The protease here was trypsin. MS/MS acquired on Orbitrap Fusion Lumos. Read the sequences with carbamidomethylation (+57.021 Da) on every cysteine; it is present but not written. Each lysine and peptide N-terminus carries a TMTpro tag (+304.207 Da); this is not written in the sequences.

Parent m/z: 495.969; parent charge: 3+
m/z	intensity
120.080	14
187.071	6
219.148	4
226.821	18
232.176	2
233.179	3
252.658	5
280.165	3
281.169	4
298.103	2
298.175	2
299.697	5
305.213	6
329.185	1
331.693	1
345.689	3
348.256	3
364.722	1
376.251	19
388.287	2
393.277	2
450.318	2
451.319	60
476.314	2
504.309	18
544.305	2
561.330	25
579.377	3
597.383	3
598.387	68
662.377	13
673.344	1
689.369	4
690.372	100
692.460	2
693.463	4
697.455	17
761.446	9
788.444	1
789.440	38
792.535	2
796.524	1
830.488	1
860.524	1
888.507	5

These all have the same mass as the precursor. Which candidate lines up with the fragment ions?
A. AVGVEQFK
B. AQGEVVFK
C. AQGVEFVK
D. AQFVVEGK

The peptide is AQGEVVFK (B). The b and y ions that match come to 5 for A, 11 for B, 6 for C and 3 for D.

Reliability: 0.99
Ions assigned: 120.080 [immonium F]; 187.071 [internal-GE]; 299.697 [y2++]; 305.213 [intact tag]; 348.256 [a1]; 376.251 [b1]; 451.319 [y1]; 476.314 [a2]; 504.309 [b2]; 544.305 [b3-NH3]; 561.330 [b3]; 598.387 [y2]; 662.377 [a4]; 673.344 [b4-NH3]; 690.372 [b4]; 697.455 [y3]; 761.446 [a5]; 789.440 [b5]; 796.524 [y4]; 888.507 [b6]